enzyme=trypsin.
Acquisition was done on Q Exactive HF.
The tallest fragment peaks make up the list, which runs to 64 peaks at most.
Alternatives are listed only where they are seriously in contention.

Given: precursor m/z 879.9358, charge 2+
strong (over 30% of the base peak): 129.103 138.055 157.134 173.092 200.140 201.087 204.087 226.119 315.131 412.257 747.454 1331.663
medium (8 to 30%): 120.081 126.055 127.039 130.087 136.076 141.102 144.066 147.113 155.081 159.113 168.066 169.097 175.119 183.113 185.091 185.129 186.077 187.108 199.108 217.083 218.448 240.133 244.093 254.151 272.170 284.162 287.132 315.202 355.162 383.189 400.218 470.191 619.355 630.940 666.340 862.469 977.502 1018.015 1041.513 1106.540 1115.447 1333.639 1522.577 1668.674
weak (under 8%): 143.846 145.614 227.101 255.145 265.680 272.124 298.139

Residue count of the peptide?
15 residues long.

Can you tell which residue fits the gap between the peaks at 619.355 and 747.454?
The spacing comes out at 128.099. That corresponds to lysine (K), residue mass 128.095.

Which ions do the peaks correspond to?
175.119 y1; 619.355 y5; 747.454 y6; 862.469 y7; 977.502 y8; 1106.540 y9; 1331.663 y11; 666.340 y11++; 201.087 b2; 315.131 b3; 173.092 a2; 287.132 a3; 355.162 int PQE; 470.191 int PQED; 120.081 Imm-F

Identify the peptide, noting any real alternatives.
AENIPQEDDKPFTVR - 99%

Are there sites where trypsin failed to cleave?
No missed sites.